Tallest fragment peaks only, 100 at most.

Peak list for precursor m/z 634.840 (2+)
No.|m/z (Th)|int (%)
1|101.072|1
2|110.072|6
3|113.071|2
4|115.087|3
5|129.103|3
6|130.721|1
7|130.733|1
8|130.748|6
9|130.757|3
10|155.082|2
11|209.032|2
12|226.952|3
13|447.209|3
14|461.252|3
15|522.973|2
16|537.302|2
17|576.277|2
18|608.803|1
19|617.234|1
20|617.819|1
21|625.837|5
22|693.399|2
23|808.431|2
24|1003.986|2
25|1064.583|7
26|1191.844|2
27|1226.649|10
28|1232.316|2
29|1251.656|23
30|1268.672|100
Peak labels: 461.252 -> y3, 576.277 -> y4, 537.302 -> b4, 693.399 -> b5, 808.431 -> b6, 1064.583 -> b8, 625.837 -> prec-18^2, 1268.672 -> prec, 101.072 -> immonium Q, 110.072 -> immonium H
Plausible peptides:
* RSHRRDQKW	good
PTMs: none; Elemental formula: C53H85N23O14; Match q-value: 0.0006; Species: Homo sapiens

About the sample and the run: Sample species: Homo sapiens. About 98 million thawed leukemic blasts were snap-frozen. MHC class I peptides were immunopurified and analysed by label-free LC-MS/MS on a Q Exactive HF, mostly in two technical replicates per sample. Recorded for this sample: material: leukemic blasts; clinical group: acute myeloid leukemia; extract: MHC class I peptides. Prep note: protease digestion skipped. Recorded on Q Exactive HF.